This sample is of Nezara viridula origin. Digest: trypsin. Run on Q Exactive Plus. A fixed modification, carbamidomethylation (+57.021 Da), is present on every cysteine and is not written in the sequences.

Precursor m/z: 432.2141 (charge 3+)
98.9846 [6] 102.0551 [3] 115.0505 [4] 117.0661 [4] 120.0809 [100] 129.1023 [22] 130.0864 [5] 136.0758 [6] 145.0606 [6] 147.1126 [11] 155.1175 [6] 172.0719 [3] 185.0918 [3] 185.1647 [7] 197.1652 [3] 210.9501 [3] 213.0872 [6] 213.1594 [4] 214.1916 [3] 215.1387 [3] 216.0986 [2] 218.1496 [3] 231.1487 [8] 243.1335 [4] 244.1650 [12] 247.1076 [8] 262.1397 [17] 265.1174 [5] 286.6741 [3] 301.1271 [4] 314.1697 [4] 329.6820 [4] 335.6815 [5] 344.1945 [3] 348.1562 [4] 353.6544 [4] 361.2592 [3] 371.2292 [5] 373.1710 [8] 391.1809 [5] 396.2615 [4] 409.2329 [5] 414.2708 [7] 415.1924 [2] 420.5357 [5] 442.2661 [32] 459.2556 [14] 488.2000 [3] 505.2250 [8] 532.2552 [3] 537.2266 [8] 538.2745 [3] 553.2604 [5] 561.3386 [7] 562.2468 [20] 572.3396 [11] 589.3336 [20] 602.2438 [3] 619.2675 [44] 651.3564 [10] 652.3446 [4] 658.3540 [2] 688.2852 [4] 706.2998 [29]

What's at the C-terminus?
K, that is, lysine.

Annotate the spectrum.
m/z 147.1126: y1 +K
m/z 262.1397: y2 +D
m/z 391.1809: y3 +E
m/z 505.2250: y4 +N
m/z 562.2468: y5 +G
m/z 619.2675: y6 +G
m/z 706.2998: y7 +S
m/z 353.6544: y7^2
m/z 371.2292: b3 +KIE
m/z 442.2661: b4 +A
m/z 589.3336: b5 +F
m/z 129.1023: y1-H2O
m/z 130.0864: y1-NH3
m/z 373.1710: y3-H2O
m/z 488.2000: y4-NH3
m/z 602.2438: y6-NH3
m/z 688.2852: y7-H2O
m/z 658.3540: b6-H2O
m/z 329.6820: b6-H2O^2
m/z 214.1916: a2
m/z 414.2708: a4
m/z 561.3386: a5
m/z 115.0505: int. GG
m/z 117.0661: int. SG-CO
m/z 145.0606: int. SG
m/z 172.0719: int. GN
m/z 215.1387: int. IE-CO
m/z 243.1335: int. IE
m/z 314.1697: int. IEA
m/z 348.1562: int. EAF
m/z 102.0551: immonium E
m/z 120.0809: immonium F

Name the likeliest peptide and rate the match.
KIEAFSGGNEDK (confidence 0.99)

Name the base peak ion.
The peak at m/z 120.0809 comes from immonium F, that is, the immonium ion of phenylalanine.

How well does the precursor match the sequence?
The calculated m/z is 432.2140, so the error is +0.3 ppm.